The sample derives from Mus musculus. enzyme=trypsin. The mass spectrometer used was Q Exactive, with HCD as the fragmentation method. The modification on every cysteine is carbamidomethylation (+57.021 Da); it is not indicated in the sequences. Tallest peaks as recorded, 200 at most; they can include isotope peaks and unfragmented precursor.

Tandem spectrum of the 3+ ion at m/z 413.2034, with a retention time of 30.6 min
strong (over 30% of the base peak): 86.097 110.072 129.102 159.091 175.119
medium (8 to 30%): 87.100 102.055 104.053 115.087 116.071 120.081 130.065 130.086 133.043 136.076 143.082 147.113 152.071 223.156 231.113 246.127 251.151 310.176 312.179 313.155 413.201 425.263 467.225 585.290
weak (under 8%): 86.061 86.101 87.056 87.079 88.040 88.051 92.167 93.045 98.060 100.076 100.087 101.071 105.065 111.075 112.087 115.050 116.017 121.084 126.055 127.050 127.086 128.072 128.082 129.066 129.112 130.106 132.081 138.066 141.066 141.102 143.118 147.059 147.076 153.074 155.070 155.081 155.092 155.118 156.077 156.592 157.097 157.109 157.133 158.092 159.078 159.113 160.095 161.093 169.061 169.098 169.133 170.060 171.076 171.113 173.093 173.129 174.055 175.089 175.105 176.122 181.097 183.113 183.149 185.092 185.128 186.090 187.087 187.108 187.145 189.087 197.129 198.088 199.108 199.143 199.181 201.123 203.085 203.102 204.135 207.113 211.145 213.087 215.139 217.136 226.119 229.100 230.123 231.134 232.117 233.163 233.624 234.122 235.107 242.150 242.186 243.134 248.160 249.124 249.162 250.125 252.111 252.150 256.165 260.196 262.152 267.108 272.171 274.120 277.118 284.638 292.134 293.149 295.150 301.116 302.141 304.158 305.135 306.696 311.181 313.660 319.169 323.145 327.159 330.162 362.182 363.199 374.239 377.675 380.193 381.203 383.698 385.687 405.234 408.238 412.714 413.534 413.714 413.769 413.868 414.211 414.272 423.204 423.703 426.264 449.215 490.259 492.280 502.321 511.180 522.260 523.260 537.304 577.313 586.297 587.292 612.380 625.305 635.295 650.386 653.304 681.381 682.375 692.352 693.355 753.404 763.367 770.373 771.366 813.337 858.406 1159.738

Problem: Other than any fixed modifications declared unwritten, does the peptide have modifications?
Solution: No modification to report.

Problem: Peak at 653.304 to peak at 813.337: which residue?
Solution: gap=160.033; residue=cysteine (C) with carbamidomethylation; residue mass=160.031

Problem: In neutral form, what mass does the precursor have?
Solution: Multiplying (m/z − 1.00728) by 3 gives a neutral mass of 1236.588 Da.

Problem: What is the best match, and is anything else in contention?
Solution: HLESWCIHR
Est. probability: 0.99

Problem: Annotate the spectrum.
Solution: 86.097 is Imm-L/I | 110.072 is Imm-H | 175.119 is y1 | 159.091 is Imm-W | 133.043 is Imm-C(cam) | 312.179 is y2 | 425.263 is y3 | 585.290 is y4 | 251.151 is b2 | 223.156 is a2 | 102.055 is Imm-E | 413.201 is parent+++ | 467.225 is b4 | 112.087 is Imm-R-NH3 | 586.297 is y4 M+1 | 449.215 is b4-H2O | 413.534 is parent+++ M+1 | 362.182 is b3-H2O | 243.134 is internal-LE | 111.075 is Imm-H M+1 | 426.264 is y3 M+1 | 771.366 is y5 | 156.592 is y2++ | 215.139 is internal-LE-CO | 160.095 is Imm-W M+1 | 295.150 is y2-NH3 | 158.092 is y1-NH3 | 176.122 is y1 M+1 | 380.193 is b3 | 377.675 is y5-NH3++ | 327.159 is b5++ | 274.120 is internal-SW | 293.149 is y4++ | 408.238 is y3-NH3 | 413.868 is parent+++ M+2 | 653.304 is b5 | 858.406 is y6 | 813.337 is b6 | 635.295 is b5-H2O | 129.112 is Imm-R | 157.109 is y1-H2O | 284.638 is y4-NH3++

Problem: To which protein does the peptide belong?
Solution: NADH dehydrogenase [ubiquinone] 1 beta subcomplex subunit 9 (Ndufb9, Q9CQJ8), residues 26 to 34.

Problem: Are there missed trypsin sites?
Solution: Count: 0.

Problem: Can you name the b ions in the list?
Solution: b2, b3, b4, b5 and b6.

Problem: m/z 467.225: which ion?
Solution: The m/z 467.225 peak is b4, meaning the first 4 residues (HLES), charge 1+.